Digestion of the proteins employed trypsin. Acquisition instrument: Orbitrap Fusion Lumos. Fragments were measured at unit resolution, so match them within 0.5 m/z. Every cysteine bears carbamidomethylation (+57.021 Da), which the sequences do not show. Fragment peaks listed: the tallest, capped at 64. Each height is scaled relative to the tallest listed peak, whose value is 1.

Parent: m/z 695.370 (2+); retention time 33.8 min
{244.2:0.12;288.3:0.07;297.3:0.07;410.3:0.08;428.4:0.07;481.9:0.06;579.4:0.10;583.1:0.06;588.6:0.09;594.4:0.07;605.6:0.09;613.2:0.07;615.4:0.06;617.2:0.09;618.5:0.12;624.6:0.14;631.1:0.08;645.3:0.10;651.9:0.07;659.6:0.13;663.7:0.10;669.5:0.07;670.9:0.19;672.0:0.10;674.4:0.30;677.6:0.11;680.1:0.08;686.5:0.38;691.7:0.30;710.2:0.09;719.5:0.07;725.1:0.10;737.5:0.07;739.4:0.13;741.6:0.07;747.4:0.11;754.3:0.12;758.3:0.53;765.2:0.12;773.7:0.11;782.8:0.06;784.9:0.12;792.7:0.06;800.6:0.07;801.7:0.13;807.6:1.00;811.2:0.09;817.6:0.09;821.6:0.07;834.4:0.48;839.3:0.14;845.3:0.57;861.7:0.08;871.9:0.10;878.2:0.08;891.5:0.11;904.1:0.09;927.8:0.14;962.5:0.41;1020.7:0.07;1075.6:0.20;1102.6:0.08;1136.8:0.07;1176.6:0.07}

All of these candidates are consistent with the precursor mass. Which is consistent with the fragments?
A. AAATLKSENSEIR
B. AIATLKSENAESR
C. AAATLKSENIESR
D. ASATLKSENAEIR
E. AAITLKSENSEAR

A; AAATLKSENSEIR.

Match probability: 0.99
Identified fragments: [(288.3, "y2"), (297.3, "b4-18"), (410.3, "b5-18"), (428.4, "b5"), (481.9, "y8(2+)"), (624.6, "y11(2+)"), (686.5, "p-18(2+)"), (747.4, "y6"), (834.4, "y7"), (962.5, "y8"), (1075.6, "y9"), (1102.6, "b11"), (1176.6, "y10")]